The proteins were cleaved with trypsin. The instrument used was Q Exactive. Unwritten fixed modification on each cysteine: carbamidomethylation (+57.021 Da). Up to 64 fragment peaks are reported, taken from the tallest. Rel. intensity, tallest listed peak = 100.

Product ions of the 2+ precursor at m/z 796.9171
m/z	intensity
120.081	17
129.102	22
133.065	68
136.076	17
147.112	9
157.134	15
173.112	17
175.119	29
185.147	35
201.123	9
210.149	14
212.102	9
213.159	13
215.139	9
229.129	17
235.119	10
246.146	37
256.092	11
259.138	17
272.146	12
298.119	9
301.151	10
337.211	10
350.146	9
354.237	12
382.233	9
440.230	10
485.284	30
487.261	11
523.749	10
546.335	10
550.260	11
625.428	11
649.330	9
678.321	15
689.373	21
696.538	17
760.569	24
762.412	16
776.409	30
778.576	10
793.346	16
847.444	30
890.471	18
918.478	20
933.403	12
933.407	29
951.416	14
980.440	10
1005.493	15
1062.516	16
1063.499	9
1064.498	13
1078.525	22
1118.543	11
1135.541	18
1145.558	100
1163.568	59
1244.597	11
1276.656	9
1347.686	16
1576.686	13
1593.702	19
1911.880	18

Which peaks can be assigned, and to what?
246.146 -> y2; 213.159 -> b2; 649.330 -> b6; 762.412 -> b7; 890.471 -> b8; 1005.493 -> b9; 1062.516 -> b10; 1163.568 -> b11; 1276.656 -> b12; 1347.686 -> b13; 1145.558 -> b11-H2O; 350.146 -> int(PHD); 550.260 -> int(PHDSI); 678.321 -> int(PHDSIQ)

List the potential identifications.
  VLPHDSIQDGTLALN	secure

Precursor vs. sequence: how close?
m/z (calc) = 796.9176; error = -0.6 ppm.

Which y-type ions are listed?
y2.

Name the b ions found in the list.
b2, b6, b7, b8, b9, b10, b11, b12 and b13.